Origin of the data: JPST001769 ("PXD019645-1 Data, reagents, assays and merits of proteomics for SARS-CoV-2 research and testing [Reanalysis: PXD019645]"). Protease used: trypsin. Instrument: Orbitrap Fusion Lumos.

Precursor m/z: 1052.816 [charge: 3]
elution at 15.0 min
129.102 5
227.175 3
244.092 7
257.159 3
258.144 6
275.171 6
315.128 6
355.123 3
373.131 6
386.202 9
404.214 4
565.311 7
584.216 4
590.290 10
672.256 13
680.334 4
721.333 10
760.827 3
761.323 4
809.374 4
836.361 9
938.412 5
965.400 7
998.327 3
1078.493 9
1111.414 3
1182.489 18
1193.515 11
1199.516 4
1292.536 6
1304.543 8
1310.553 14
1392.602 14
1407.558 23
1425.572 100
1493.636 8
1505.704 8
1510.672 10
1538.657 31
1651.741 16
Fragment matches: 275.171: y2, 404.214: y3, 590.290: y4, 721.333: y5, 836.361: y6, 965.400: y7, 1078.493: y8, 1193.515: y9, 1392.602: y11, 1505.704: y12, 565.311: b5, 680.334: b6, 809.374: b7, 938.412: b8, 1182.489: b10, 1310.553: b11, 1425.572: b12, 1538.657: b13, 1651.741: b14, 129.102: y1-18, 257.159: y2-18, 258.144: y2-17, 386.202: y3-18, 1304.543: y10-17, 1292.536: b11-18, 1407.558: b12-18, 760.827: b13-18^2, 761.323: b13-17^2, 1510.672: a13, 227.175: int. IL, 244.092: int. QD, 315.128: int. AQD, 355.123: int. DEQ-18, 373.131: int. DEQ
Call: KADLHDEEDEQDILLAQDLEDMWEQK
Probability correct: 0.99
Modified residues: none
Chemical formula: C134H206N34O52S
Theoretical neutral mass: 3155.4241 Da
Matched intensity: 92%
Cleavages seen: 18 of 25
Precursor neutral mass: 3155.426 Da
Order not fixed by the main ion series: K1-H5, D9-E10, A16-Q17, Q25-K26